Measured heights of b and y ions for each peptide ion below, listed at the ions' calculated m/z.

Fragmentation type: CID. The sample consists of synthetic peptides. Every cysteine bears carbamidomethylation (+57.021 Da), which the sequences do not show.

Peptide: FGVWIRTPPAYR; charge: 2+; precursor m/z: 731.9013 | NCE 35
> [603.32]=100 y(5)
> [704.37]=53 y(6)
> [1288.68]=35 b(11)
> [860.48]=34 b(7)
> [759.43]=29 b(6)
> [957.53]=22 b(8)
> [490.24]=20 b(4)
> [1125.62]=15 b(10)
> [506.27]=11 y(4)
> [563.31]=10 b(10)++
> [658.37]=9 y(11)++
> [304.17]=7 b(3)
> [644.85]=6 b(11)++
> [487.28]=5 y(8)++
> [629.86]=5 y(10)++
> [479.27]=4 b(8)++
> [973.56]=4 y(8)
> [338.18]=3 y(2)
> [580.32]=3 y(9)++
> [430.74]=2 y(7)++
> [527.80]=2 b(9)++
> [409.22]=1 y(3)

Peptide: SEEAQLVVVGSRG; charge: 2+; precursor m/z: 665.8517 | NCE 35
> [376.19]=100 y(4)
> [574.33]=92 y(6)
> [628.34]=83 b(12)++
> [475.26]=79 y(5)
> [955.51]=77 b(9)
> [757.37]=68 b(7)
> [856.44]=60 b(8)
> [673.40]=58 y(7)
> [786.48]=38 y(8)
> [1012.53]=28 b(10)
> [914.54]=21 y(9)
> [545.22]=19 b(5)
> [319.17]=17 y(3)
> [985.58]=15 y(10)
> [557.81]=13 y(11)++
> [622.34]=13 y(12)++
> [1099.56]=13 b(11)
> [417.16]=11 b(4)
> [1114.62]=11 y(11)
> [658.30]=9 b(6)
> [346.12]=8 b(3)
> [217.08]=6 b(2)
> [232.14]=6 y(2)
> [457.77]=4 y(9)++
> [493.29]=4 y(10)++

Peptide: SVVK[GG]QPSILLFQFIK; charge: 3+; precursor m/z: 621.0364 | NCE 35
> [838.00]=100 y(13)++
> [682.39]=86 y(5)
> [603.37]=58 y(10)++
> [590.36]=55 b(10)++
> [858.00]=53 b(14)++
> [795.48]=50 y(6)
> [533.82]=45 b(9)++
> [656.37]=38 b(5)
> [801.46]=34 b(13)++
> [788.47]=29 y(12)++
> [535.32]=28 y(4)
> [454.78]=20 y(7)++
> [407.27]=19 y(3)
> [528.31]=19 b(4)
> [908.56]=19 y(7)
> [840.46]=17 b(7)
> [477.27]=15 b(8)++
> [727.92]=15 b(12)++
> [953.54]=11 b(8)
> [511.33]=10 y(8)++
> [260.20]=9 y(2)
> [667.40]=9 y(11)++
> [663.89]=8 b(11)++
> [187.11]=7 b(2)
> [286.18]=7 b(3)
> [398.24]=6 y(6)++
> [753.43]=6 b(6)
> [887.53]=6 y(14)++
> [1021.64]=6 y(8)
> [1066.63]=6 b(9)
> [420.73]=4 b(7)++
> [341.70]=3 y(5)++
> [204.14]=2 y(3)++
> [268.17]=2 y(4)++
> [328.69]=2 b(5)++
> [377.22]=2 b(6)++
> [1108.68]=2 y(9)
> [1205.73]=1 y(10)

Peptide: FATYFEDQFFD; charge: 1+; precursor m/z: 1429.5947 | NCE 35
> [1149.49]=100 b(9)
> [1296.56]=95 b(10)
> [1002.42]=50 b(8)
> [874.36]=23 b(7)
> [1211.49]=12 y(9)
> [759.33]=11 b(6)
> [947.38]=10 y(7)
> [1110.44]=8 y(8)
> [630.29]=3 b(5)
> [800.31]=2 y(6)

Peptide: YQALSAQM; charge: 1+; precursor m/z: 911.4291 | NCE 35
> [762.38]=100 b(7)
> [634.32]=68 b(6)
> [620.31]=38 y(6)
> [476.25]=22 b(4)
> [363.17]=16 b(3)
> [436.19]=15 y(4)
> [563.28]=14 b(5)
> [549.27]=12 y(5)
> [292.13]=7 b(2)
> [278.12]=2 y(2)
> [349.15]=2 y(3)
> [748.37]=1 y(7)

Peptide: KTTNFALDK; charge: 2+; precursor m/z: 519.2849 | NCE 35
> [909.47]=100 y(8)
> [808.42]=42 y(7)
> [891.46]=42 b(8)
> [776.43]=12 b(7)
> [262.14]=11 y(2)
> [446.26]=9 y(4)
> [593.33]=7 y(5)
> [707.37]=7 y(6)
> [375.22]=6 y(3)
> [663.35]=4 b(6)
> [230.15]=3 b(2)
> [592.31]=2 b(5)
> [445.24]=1 b(4)

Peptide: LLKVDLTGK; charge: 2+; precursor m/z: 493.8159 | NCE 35
> [380.73]=100 y(7)++
> [760.46]=72 y(7)
> [632.36]=70 y(6)
> [437.27]=32 y(8)++
> [533.29]=27 y(5)
> [418.27]=21 y(4)
> [454.34]=14 b(4)
> [569.37]=14 b(5)
> [227.18]=10 b(2)
> [873.54]=6 y(8)
> [204.13]=4 y(2)
> [305.18]=4 y(3)
> [355.27]=4 b(3)
> [783.50]=4 b(7)
> [840.52]=4 b(8)
> [682.45]=3 b(6)
> [147.11]=2 y(1)

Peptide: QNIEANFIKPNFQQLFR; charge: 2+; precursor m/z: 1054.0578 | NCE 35
> [1177.65]=100 y(9)
> [1049.55]=53 y(8)
> [1290.73]=42 y(10)
> [811.94]=28 y(13)++
> [1437.80]=19 y(11)
> [1551.84]=17 y(12)
> [876.47]=14 y(14)++
> [930.47]=11 b(8)
> [990.03]=11 y(16)++
> [1622.88]=11 y(13)
> [838.46]=8 y(6)
> [933.01]=8 y(15)++
> [952.50]=8 y(7)
> [691.39]=6 y(5)
> [776.43]=6 y(12)++
> [817.38]=6 b(7)
> [1751.92]=6 y(14)
> [435.27]=3 y(3)
> [563.33]=3 y(4)
> [1933.00]=3 b(16)

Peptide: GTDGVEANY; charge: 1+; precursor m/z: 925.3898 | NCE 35
> [630.27]=100 b(7)
> [744.32]=100 b(8)
> [496.20]=41 y(4)
> [559.24]=36 b(6)
> [767.32]=17 y(7)
> [430.19]=14 b(5)
> [652.29]=14 y(6)
> [296.12]=8 y(2)
> [367.16]=6 y(3)
> [595.27]=6 y(5)
> [331.12]=2 b(4)

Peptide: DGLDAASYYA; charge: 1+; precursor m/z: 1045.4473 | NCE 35
> [956.40]=100 b(9)
> [793.34]=55 b(8)
> [630.27]=10 b(7)
> [543.24]=8 b(6)
> [472.20]=2 b(5)
> [574.25]=2 y(5)
> [645.29]=2 y(6)
> [760.31]=2 y(7)
> [401.17]=1 b(4)

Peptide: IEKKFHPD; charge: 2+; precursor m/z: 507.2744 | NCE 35
> [783.45]=100 b(6)
> [386.21]=97 y(6)++
> [231.10]=90 y(2)
> [771.41]=49 y(6)
> [643.32]=41 y(5)
> [499.32]=31 b(4)
> [440.76]=21 b(7)++
> [243.13]=16 b(2)
> [450.73]=14 y(7)++
> [515.22]=10 y(4)
> [646.39]=9 b(5)
> [368.16]=7 y(3)
> [392.23]=6 b(6)++
> [900.46]=5 y(7)
> [258.12]=3 y(4)++
> [371.23]=3 b(3)

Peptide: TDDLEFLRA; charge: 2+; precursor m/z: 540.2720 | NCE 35
> [495.75]=100 b(8)++
> [635.35]=53 y(5)
> [506.31]=48 y(4)
> [863.46]=44 y(7)
> [359.24]=37 y(3)
> [246.16]=23 y(2)
> [445.19]=22 b(4)
> [574.24]=20 b(5)
> [217.08]=17 b(2)
> [332.11]=16 b(3)
> [374.72]=9 y(6)++
> [721.30]=9 b(6)
> [748.44]=8 y(6)
> [432.23]=5 y(7)++
> [834.39]=5 b(7)
> [253.66]=2 y(4)++

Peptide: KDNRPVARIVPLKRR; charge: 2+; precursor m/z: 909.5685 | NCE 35
> [822.51]=100 b(14)++
> [788.01]=48 y(13)++
> [730.99]=18 y(12)++
> [845.52]=12 y(14)++
> [1644.02]=11 b(14)
> [881.60]=5 y(7)
> [652.94]=4 y(11)++
> [680.41]=3 b(12)++
> [744.46]=3 b(13)++
> [1304.86]=2 y(11)
> [1487.92]=2 b(13)
> [710.39]=1 b(6)
> [781.43]=1 b(7)
> [1149.69]=1 b(10)

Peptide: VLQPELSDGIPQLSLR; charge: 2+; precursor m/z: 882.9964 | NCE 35
> [713.43]=100 y(6)
> [1052.56]=37 b(10)
> [1424.77]=25 y(13)
> [776.92]=13 y(14)++
> [1085.59]=10 y(10)
> [680.40]=6 b(6)
> [767.43]=6 b(7)
> [998.56]=5 y(9)
> [341.22]=4 b(3)
> [375.24]=4 y(3)
> [826.51]=3 y(7)
> [1198.68]=3 y(11)
> [1390.76]=3 b(13)
> [939.48]=2 b(9)
> [488.32]=1 y(4)